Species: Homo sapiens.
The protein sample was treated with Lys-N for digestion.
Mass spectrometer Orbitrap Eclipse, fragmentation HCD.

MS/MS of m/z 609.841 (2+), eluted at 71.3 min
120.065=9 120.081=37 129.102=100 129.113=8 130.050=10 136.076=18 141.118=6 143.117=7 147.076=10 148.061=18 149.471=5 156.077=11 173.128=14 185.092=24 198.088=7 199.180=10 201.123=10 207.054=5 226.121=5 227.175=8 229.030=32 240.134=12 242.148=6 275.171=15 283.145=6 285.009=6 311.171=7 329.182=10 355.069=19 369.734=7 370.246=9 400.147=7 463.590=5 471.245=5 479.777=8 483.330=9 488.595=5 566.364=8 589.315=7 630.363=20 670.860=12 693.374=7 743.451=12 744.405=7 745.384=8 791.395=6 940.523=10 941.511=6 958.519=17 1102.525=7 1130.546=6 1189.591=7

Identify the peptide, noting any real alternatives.
KQLLM(+15.99)LQSLE
Certainty: confident, 99%
Other contenders: none

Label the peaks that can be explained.
148.061 (y1+), 589.315 (y5+), 370.246 (b3+), 483.330 (b4+), 630.363 (b5+), 743.451 (b6+), 479.777 (b8++), 130.050 (y1-H2O+), 240.134 (b2-NH3+), 566.364 (b5-CH4SO+), 940.523 (b8-H2O+), 941.511 (b8-NH3+)

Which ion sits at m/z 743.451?
That peak, m/z 743.451, is b6+: the first 6 residues (KQLLML), charge 1+.

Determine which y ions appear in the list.
y1 and y5.

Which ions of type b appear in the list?
b3, b4, b5, b6 and b8.